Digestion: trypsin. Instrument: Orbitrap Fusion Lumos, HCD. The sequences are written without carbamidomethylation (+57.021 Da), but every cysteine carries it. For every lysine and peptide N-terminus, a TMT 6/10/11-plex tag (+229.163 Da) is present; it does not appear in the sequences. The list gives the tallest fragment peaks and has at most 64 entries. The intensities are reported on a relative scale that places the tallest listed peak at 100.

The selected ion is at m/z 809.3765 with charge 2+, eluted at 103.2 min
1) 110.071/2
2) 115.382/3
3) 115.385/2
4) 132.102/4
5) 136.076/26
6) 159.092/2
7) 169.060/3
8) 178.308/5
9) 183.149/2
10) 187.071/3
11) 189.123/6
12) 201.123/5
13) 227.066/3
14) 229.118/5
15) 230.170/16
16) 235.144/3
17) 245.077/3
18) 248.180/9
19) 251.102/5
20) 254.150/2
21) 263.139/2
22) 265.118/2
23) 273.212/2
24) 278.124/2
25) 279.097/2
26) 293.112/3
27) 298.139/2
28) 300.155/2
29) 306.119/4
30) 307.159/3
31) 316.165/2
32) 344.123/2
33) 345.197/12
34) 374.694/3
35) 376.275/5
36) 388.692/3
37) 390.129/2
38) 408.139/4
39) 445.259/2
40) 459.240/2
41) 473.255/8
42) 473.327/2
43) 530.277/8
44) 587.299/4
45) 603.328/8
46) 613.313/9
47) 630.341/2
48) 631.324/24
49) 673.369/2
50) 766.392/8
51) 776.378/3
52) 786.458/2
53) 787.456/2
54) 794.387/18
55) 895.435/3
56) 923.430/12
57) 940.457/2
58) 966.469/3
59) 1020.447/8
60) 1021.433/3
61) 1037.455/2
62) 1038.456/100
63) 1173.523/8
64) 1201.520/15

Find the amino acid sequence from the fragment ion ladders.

With a charge of 2+, the precursor at m/z 809.3765 amounts to 1616.738 Da as a neutral molecule.

We read the b series from the N-terminus, starting from a proton (1.007):
b1 345.197: +344.190 = D with the terminal +229.16
b2 473.255: +128.058 = Q
b3 530.277: +57.022 = G
b4 631.324: +101.047 = T
b5 794.387: +163.063 = Y
b6 923.430: +129.043 = E
b7 1038.456: +115.026 = D
b8 1201.520: +163.064 = Y
Difference between MH+ less water and the last b ion: 398.22 = a stretch of undetermined residues

What the steps support is DQGTYEDY[398.22]; they leave the rest open.

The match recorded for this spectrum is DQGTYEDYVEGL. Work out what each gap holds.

The gap of 398.22 is VEGL, calculated 398.217.
Peptide mass: 1616.741 Da (calculated).

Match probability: 0.99
Peaks accounted for: 132.102 -> y1 | 136.076 -> Y immonium | 169.060 -> int EG-H2O | 187.071 -> int EG | 189.123 -> y2 | 201.123 -> int VE-CO | 227.066 -> int ED-H2O | 229.118 -> int VE | 230.170 -> tag ion | 235.144 -> int YV-CO | 245.077 -> int ED | 251.102 -> int DY-CO | 263.139 -> int YV | 265.118 -> int TY | 279.097 -> int DY | 293.112 -> int YE | 300.155 -> y3-H2O | 345.197 -> b1 | 390.129 -> int YED-H2O | 408.139 -> int YED | 445.259 -> a2 | 473.255 -> b2 | 530.277 -> b3 | 603.328 -> a4 | 613.313 -> b4-H2O | 631.324 -> b4 | 766.392 -> a5 | 776.378 -> b5-H2O | 794.387 -> b5 | 895.435 -> a6 | 923.430 -> b6 | 1020.447 -> b7-H2O | 1021.433 -> b7-NH3 | 1038.456 -> b7 | 1173.523 -> a8 | 1201.520 -> b8